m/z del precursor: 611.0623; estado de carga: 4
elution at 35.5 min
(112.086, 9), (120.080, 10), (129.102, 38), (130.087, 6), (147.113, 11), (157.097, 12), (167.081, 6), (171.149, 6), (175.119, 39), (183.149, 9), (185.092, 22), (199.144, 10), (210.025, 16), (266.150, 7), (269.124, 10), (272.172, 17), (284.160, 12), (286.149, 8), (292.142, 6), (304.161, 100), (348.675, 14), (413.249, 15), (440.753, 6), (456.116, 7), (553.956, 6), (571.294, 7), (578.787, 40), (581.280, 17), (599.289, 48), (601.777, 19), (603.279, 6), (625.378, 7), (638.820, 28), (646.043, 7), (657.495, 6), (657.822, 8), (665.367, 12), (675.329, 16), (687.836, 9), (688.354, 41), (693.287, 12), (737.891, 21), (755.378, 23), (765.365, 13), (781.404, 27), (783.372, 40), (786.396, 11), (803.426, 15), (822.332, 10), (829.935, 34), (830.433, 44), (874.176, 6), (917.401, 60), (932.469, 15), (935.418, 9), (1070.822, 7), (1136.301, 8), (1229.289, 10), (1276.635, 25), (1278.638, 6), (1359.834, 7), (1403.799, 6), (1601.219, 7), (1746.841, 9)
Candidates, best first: {"GGGRPSSPSPSVVSEKEKEELER": "99%"}
Modified residues: none
Error: +0.3 ppm
Explained intensity: 61%
Protein: Calcium-dependent secretion activator 1 (CADPS, Q9ULU8)
Organism: Homo sapiens
Ion assignments:
304.161  y2
599.289  b7
830.433  y14++ 13C
688.354  y11++
783.372  b9
175.119  y1
829.935  y14++
638.820  y10++
781.404  y13++
1276.635  y10
755.378  b16++
185.092  int(PS)
737.891  y12++
581.280  b7-H2O
675.329  y5
803.426  y6
932.469  y7
348.675  b8++
765.365  b9-H2O
157.097  int(PS-CO)
284.160  int(PSV)
786.396  y6-NH3
199.144  int(VV)
112.086  immonium R-NH3
286.149  y2-H2O
266.150  int(PSV-H2O)
571.294  a7
167.081  int(PS-H2O)
171.149  int(VV-CO)

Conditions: Organism(s): Homo sapiens. Recorded for this sample: clinical group: histologically normal; time: adult; material: frontal cortex; extract: basic reversed-phase peptide fractionation; method: basic reversed-phase fractionation, LTQ Orbitrap Elite; fraction: 05. For these spectra the fragmentation method was HCD.